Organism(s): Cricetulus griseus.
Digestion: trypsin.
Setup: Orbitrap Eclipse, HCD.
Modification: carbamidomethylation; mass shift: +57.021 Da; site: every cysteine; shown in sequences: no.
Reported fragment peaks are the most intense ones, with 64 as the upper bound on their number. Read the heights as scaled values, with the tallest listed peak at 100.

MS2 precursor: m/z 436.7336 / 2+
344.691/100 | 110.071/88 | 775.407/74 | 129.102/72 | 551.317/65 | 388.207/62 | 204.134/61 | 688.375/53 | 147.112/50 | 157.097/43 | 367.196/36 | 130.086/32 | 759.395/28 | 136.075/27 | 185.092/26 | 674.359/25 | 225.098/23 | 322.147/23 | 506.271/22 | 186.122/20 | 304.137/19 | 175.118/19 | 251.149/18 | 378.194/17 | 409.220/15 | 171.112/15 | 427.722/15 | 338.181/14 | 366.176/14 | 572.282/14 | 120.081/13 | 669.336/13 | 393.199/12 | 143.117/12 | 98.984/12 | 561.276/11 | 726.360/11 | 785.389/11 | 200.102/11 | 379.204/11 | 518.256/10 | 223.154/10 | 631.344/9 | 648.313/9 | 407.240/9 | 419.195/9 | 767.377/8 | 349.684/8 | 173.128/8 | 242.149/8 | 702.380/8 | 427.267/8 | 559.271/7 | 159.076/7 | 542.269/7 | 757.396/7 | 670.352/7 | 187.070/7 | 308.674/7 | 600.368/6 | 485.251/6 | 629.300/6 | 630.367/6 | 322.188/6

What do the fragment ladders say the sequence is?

Precursor m/z = 436.7336, charge = 2+, neutral mass = 871.453 Da.

y ladder, starting at 19.018 for water plus a proton, read from the C-terminus:
y1 147.112: +128.094 = K
y2 204.134: +57.022 = G
y3 367.196: +163.062 = Y
y5 551.317: +184.121 = possibly A + L/I (order not shown)
y6 688.375: +137.058 = H
y7 775.407: +87.032 = S
Subtracting the last y ion from MH+: 97.05 = P

From the N-terminus, the b series, with one proton (1.007) as its origin:
b2 185.092: +184.085 = possibly P + S (order not shown)
b3 322.147: +137.055 = H
b5 506.271: +184.124 = possibly A + L/I (order not shown)
b6 669.336: +163.065 = Y
b7 726.360: +57.024 = G
From the last b ion to the whole peptide (MH+ - H2O): 128.09 = K

Result: PSH[gap 184.124]YGK, incomplete where a mass is shown.

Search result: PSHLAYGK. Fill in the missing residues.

184.124 = LA (calculated 184.121)
Its calculated mass is 871.455 Da, and the precursor gives 871.453.

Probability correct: 99%
Fragment annotation: 344.691 -> y6(2+), 110.071 -> imm. H, 775.407 -> y7, 129.102 -> y1-H2O, 551.317 -> y5, 388.207 -> y7(2+), 204.134 -> y2, 688.375 -> y6, 147.112 -> y1, 157.097 -> a2, 367.196 -> y3, 130.086 -> y1-NH3, 136.075 -> imm. Y, 185.092 -> b2, 225.098 -> int. SH, 322.147 -> b3, 506.271 -> b5, 186.122 -> y2-H2O, 304.137 -> b3-H2O, 251.149 -> int. HL, 409.220 -> int. SHLA, 338.181 -> int. SHL, 669.336 -> b6, 726.360 -> b7, 379.204 -> y7-H2O(2+), 223.154 -> int. HL-CO, 757.396 -> y7-H2O, 485.251 -> int. HLAY, 322.188 -> int. HLA